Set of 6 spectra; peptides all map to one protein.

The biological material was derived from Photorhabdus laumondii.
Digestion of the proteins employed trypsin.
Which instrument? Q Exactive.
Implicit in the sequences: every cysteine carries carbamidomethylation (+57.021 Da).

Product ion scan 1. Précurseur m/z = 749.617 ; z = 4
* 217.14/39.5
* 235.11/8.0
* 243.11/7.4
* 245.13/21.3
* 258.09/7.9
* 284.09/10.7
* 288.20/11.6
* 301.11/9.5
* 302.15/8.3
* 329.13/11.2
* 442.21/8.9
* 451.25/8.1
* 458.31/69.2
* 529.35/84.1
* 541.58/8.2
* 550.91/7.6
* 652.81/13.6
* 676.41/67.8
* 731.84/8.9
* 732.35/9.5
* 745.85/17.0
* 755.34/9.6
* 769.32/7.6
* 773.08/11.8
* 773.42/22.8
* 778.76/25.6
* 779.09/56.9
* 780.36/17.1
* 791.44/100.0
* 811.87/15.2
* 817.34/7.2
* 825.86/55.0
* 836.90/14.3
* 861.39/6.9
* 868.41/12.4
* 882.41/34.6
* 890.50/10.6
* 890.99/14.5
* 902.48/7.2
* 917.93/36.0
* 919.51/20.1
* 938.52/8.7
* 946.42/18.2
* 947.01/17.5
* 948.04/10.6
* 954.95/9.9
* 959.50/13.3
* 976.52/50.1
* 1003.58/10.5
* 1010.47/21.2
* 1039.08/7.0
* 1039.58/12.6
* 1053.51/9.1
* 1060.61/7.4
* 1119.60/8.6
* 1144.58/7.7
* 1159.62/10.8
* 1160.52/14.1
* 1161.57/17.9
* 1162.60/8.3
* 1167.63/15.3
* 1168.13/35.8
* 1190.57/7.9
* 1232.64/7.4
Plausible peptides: {"LGMASTGHAGGIHNWCIAGQGQDFAGLLR": "very high"}
Identified fragments:
int GQG: 243.11
y2: 288.20
int GQD: 301.11
b3: 302.15
b10²⁺: 442.21
y8-H2O²⁺: 451.25
y4: 458.31
y5: 529.35
b16³⁺: 550.91
b14²⁺: 652.81
y6: 676.41
b15²⁺: 745.85
b8: 755.34
y7: 791.44
b16²⁺: 825.86
b17²⁺: 882.41
y8-NH3: 902.48
b18²⁺: 917.93
y8: 919.51
y9-NH3: 959.50
y9: 976.52
b20²⁺: 1010.47
b12: 1053.51
y11-NH3: 1144.58
b23²⁺: 1160.52
b13: 1190.57
y12: 1232.64

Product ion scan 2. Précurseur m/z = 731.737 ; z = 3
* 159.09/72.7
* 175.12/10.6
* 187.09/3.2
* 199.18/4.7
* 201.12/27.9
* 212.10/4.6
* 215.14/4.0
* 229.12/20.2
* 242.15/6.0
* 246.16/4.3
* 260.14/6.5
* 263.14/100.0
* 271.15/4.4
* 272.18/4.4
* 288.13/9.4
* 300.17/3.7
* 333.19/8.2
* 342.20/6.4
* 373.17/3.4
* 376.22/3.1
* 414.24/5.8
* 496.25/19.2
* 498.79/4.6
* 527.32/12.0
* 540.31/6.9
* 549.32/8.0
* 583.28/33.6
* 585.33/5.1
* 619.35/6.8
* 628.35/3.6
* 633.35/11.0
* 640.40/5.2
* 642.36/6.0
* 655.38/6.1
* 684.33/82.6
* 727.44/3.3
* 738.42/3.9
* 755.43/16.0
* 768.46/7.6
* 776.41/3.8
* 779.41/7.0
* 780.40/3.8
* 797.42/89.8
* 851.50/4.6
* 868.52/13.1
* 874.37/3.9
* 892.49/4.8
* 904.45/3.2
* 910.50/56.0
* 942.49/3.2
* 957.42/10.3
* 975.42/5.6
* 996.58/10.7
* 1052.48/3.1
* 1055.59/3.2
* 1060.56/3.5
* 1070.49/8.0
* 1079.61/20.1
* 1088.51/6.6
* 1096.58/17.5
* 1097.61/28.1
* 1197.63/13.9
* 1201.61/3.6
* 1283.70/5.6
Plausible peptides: {"DIIKDGILQTWLLTSYSAR": "very high"}
Identified fragments:
imm(W): 159.09
y1: 175.12
a2: 201.12
int LT: 215.14
b2: 229.12
int LQ: 242.15
y2: 246.16
int TW-CO: 260.14
int WL-CO: 272.18
int TW: 288.13
int WL: 300.17
y3: 333.19
b3: 342.20
int IKDG: 414.24
y4: 496.25
b9²⁺: 498.79
b10-H2O²⁺: 540.31
b10²⁺: 549.32
y5: 583.28
b5: 585.33
b11-H2O²⁺: 633.35
y6: 684.33
a7: 727.44
b7: 755.43
y7-H2O: 779.41
y7-H2O isotope: 780.40
y7: 797.42
b8: 868.52
y8-H2O: 892.49
y8: 910.50
b9: 996.58
b10-H2O: 1079.61
y9: 1096.58
y10: 1197.63
b11: 1283.70

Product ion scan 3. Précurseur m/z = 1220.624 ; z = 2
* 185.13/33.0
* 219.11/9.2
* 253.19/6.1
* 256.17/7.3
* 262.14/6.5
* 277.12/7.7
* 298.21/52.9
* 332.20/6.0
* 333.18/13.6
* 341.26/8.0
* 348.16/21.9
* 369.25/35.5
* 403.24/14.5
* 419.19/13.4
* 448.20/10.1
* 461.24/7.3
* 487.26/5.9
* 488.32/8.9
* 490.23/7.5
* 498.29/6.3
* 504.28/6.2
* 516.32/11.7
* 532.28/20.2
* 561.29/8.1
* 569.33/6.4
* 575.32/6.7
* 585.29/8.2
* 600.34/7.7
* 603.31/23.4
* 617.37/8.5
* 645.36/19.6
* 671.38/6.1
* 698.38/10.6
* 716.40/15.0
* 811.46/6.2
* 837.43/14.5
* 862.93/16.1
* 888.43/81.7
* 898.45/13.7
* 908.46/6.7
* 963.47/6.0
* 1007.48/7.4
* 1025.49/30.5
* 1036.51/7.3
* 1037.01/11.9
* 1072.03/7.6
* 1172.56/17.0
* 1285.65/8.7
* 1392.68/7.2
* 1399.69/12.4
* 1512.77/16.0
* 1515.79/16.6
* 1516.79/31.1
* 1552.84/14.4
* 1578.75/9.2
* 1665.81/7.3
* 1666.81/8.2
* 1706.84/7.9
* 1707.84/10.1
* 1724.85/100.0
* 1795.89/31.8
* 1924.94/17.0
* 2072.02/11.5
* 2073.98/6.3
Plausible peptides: {"ALLAFEAPDLNLFHPTELDADK": "very high"}
Identified fragments:
b2: 185.13
int AF: 219.11
y2: 262.14
int FE: 277.12
b3: 298.21
int LAF: 332.20
y3: 333.18
a4: 341.26
int AFE: 348.16
b4: 369.25
int AFEA: 419.19
y4: 448.20
int LAFE: 461.24
a5: 488.32
b5: 516.32
y5: 561.29
a6: 617.37
b6: 645.36
b7: 716.40
y15²⁺: 862.93
y8: 888.43
y16²⁺: 898.45
y9-H2O: 1007.48
y9: 1025.49
y18²⁺: 1036.51
y18²⁺ isotope: 1037.01
y19²⁺: 1072.03
y10: 1172.56
y11: 1285.65
y12: 1399.69
y13: 1512.77
y15-H2O: 1706.84
y15-H2O isotope: 1707.84
y15: 1724.85
y16: 1795.89
y17: 1924.94
y18: 2072.02

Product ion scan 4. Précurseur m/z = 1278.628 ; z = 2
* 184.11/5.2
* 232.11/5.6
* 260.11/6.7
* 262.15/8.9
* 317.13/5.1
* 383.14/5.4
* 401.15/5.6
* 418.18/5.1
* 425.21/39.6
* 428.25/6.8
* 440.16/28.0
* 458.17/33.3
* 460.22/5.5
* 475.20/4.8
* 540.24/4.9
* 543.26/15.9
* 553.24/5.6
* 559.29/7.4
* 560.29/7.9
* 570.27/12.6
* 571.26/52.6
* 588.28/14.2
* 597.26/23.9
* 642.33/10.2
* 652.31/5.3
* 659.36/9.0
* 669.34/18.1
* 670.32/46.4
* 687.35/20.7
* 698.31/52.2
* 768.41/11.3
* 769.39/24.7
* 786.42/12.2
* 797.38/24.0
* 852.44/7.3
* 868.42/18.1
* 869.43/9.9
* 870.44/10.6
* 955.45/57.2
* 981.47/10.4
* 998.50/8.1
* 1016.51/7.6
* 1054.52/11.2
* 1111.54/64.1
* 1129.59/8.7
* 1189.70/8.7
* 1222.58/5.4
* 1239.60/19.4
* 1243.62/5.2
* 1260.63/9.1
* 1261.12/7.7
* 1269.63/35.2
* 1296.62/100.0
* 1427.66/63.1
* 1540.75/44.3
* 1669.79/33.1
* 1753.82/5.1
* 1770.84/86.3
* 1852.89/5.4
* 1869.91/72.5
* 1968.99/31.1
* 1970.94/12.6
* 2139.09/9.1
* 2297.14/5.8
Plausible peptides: {"QMGTGLVVTELMGQGVSAVTGDYSR": "very high"}
Identified fragments:
a2: 232.11
b2: 260.11
y2: 262.15
b3: 317.13
b4-NH3: 401.15
b4: 418.18
y3: 425.21
b5-NH3: 458.17
b5: 475.20
y4: 540.24
a6: 560.29
b6-H2O: 570.27
b6-NH3: 571.26
b6: 588.28
y5: 597.26
a7: 659.36
b7-H2O: 669.34
b7-NH3: 670.32
b7: 687.35
y6: 698.31
b8-H2O: 768.41
b8-NH3: 769.39
b8: 786.42
y7: 797.38
y8: 868.42
y8 isotope: 869.43
b9-NH3: 870.44
y9: 955.45
b10-H2O: 998.50
b10: 1016.51
y10: 1054.52
y11: 1111.54
b11: 1129.59
y12-NH3: 1222.58
y12: 1239.60
b12: 1260.63
precursor-H2O²⁺: 1269.63
y13: 1296.62
y14: 1427.66
y15: 1540.75
y16: 1669.79
y17-NH3: 1753.82
y17: 1770.84
y18-NH3: 1852.89
y18: 1869.91
y19: 1968.99
y21: 2139.09
y23: 2297.14

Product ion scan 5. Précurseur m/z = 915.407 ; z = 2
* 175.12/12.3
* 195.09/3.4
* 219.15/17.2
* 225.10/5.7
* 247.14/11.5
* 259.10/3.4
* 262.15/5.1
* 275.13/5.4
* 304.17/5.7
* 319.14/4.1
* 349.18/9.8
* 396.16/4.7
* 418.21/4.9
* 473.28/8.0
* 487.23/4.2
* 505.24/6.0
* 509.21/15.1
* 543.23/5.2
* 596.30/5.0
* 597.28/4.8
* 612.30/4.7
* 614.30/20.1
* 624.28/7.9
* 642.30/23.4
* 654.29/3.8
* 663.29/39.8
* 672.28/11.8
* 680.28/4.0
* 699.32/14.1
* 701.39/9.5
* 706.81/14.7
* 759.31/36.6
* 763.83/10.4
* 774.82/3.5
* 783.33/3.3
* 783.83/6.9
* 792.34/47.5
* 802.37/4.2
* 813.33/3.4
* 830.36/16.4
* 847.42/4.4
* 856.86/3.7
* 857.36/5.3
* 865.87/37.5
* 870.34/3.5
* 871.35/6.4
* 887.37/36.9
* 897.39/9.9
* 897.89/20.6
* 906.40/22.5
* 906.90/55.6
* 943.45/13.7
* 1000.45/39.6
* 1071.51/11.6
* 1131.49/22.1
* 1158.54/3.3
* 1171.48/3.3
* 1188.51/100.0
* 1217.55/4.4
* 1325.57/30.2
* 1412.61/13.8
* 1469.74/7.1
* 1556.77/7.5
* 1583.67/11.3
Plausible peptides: {"VFGNSHGMLQSYCSSR": "very high"}
Identified fragments:
y1: 175.12
int HG: 195.09
a2: 219.15
int SH: 225.10
b2: 247.14
int GNS: 259.10
y2: 262.15
b3: 304.17
int FGN: 319.14
y3: 349.18
int GNSH: 396.16
b4: 418.21
b5-H2O: 487.23
b5: 505.24
y4: 509.21
a6: 614.30
b6: 642.30
y11²⁺: 663.29
y5: 672.28
b7: 699.32
y12²⁺: 706.81
y6: 759.31
y13²⁺: 763.83
y14-H2O²⁺: 783.33
y14-NH3²⁺: 783.83
y14²⁺: 792.34
a8: 802.37
b8-NH3: 813.33
b8: 830.36
y15-H2O²⁺: 856.86
y15-NH3²⁺: 857.36
y15²⁺: 865.87
y7-NH3: 870.34
y7: 887.37
precursor-H2O²⁺: 906.40
precursor-NH3²⁺: 906.90
b9: 943.45
y8: 1000.45
b10: 1071.51
y9: 1131.49
b11: 1158.54
y10-NH3: 1171.48
y10: 1188.51
y11: 1325.57
y12: 1412.61
y14: 1583.67

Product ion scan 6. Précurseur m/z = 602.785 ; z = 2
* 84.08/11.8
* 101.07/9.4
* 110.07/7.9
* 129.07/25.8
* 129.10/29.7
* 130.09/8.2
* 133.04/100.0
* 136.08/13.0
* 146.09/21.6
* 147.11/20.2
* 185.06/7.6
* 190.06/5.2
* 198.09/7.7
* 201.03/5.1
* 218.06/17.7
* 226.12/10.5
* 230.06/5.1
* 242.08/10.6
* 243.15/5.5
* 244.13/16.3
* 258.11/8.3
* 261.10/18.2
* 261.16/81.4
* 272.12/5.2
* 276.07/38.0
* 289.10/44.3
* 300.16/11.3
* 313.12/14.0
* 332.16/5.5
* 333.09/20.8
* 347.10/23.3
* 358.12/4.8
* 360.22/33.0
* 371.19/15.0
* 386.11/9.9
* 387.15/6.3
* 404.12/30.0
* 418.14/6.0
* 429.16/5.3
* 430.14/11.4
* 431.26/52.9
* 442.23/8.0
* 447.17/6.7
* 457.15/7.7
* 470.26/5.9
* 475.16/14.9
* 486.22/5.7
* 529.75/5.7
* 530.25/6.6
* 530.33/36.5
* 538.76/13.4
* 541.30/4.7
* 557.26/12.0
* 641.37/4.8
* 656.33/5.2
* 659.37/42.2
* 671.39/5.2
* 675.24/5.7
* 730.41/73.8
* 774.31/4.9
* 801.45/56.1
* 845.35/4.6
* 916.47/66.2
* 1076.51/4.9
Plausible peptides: {"AGCDAAEVAVNK": "very high"}
Identified fragments:
imm(K-NH3): 84.08
a2: 101.07
b2: 129.07
y1-H2O: 129.10
y1-NH3: 130.09
imm(C(cam)): 133.04
y1: 147.11
int GC-CO: 190.06
int GC: 218.06
y2-H2O: 243.15
y2-NH3: 244.13
int DAA: 258.11
a3: 261.10
y2: 261.16
int AAE: 272.12
int CD: 276.07
b3: 289.10
int AEV: 300.16
int GCD: 333.09
int CDA: 347.10
y3: 360.22
int AAEV: 371.19
b4-H2O: 386.11
int DAAE: 387.15
b4: 404.12
int CDAA: 418.14
y4: 431.26
a5: 447.17
b5-H2O: 457.15
b5: 475.16
y10-H2O²⁺: 529.75
y10-H2O²⁺ isotope: 530.25
y5: 530.33
y10²⁺: 538.76
y6-H2O: 641.37
y6: 659.37
b7: 675.24
y7: 730.41
b8: 774.31
y8: 801.45
b9: 845.35
y9: 916.47
y10: 1076.51

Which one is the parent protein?
Metalloprotease PmbA (pmbA, A0A6L9JWN0).

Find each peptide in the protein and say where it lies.
AGCDAAEVAVNK (27-38), ALLAFEAPDLNLFHPTELDADK (111-132), VFGNSHGMLQSYCSSR (167-182), DIIKDGILQTWLLTSYSAR (313-331), LGMASTGHAGGIHNWCIAGQGQDFAGLLR (333-361), QMGTGLVVTELMGQGVSAVTGDYSR (362-386).

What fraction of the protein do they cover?
Coverage 28% (123/446 residues).